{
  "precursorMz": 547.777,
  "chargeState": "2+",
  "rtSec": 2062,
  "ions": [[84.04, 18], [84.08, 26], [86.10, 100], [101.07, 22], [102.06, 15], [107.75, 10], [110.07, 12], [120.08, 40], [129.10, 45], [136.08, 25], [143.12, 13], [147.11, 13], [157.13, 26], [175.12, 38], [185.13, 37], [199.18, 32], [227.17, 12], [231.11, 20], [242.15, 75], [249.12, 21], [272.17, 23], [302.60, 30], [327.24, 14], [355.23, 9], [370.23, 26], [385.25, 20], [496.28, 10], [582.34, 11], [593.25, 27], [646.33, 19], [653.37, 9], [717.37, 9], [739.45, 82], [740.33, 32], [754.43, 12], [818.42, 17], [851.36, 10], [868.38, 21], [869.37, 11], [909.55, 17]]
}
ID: ILQFSSEDR, confident, 98%
PTMs: none | Explained intensity: 39% | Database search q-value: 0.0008 | Organism: Aspergillus brasiliensis
Annotated peaks: imm L/I at 86.10, imm F at 120.08, y1 at 175.12, y6 at 740.33, a2 at 199.18, y5 at 593.25, imm Q at 101.07, y7 at 868.38, imm E-H2O at 84.04, imm E at 102.06, a3 at 327.24, b2 at 227.17, y7-NH3 at 851.36, b3 at 355.23

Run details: Organism(s): Aspergillus brasiliensis CBS 101740. Conditions of this sample: strain: CBS 101740; material: conidia; treatment: untreated control; dose: 0 J/cm2. The digestion used trypsin. The mass spectrometer was Q Exactive HF.